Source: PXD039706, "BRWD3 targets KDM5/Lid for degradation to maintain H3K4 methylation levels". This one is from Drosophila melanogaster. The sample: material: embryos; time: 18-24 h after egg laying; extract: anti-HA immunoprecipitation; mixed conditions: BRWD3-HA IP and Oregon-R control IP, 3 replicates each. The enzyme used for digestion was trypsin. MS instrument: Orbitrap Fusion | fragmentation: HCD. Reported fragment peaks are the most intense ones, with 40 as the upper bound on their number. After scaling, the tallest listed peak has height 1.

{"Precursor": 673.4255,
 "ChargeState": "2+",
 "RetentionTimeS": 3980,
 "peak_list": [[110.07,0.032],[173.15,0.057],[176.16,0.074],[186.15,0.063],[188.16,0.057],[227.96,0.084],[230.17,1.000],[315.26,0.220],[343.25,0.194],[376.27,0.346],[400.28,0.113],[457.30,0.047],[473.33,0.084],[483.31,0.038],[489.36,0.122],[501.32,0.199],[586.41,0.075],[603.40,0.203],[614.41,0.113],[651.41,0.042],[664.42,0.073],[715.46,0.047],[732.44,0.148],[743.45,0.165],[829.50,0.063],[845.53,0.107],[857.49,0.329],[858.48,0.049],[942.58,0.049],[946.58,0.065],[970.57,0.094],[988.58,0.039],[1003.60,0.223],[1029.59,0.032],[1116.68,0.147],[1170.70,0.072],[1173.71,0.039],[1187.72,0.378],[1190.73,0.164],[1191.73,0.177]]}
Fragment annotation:
- y1, 376.27
- y2, 489.36
- y3, 603.40
- y4, 732.44
- y5, 845.53
- y6, 946.58
- y7, 1003.60
- b1, 343.25
- b2, 400.28
- b3, 501.32
- b4, 614.41
- b5, 743.45
- b6, 857.49
- b7, 970.57
- b3-H2O, 483.31
- a1, 315.26
- a3, 473.33
- a4, 586.41
- a5, 715.46
- a6, 829.50
- a7, 942.58
- prec-H2O²⁺, 664.42
- tag ion, 230.17
Best hit: (tmt)-LGTLENIK(tmt)
Estimated confidence: near certain
Other contenders: none close
PTMs: a TMT 6/10/11-plex tag on the N-terminus and a TMT 6/10/11-plex tag on K8; Calculated mass: 1344.8382 Da; Precursor error: -1.3 ppm; Share of listed intensity explained: 72%; Precursor neutral mass: 1344.836 Da; Residues whose order the peaks leave open: none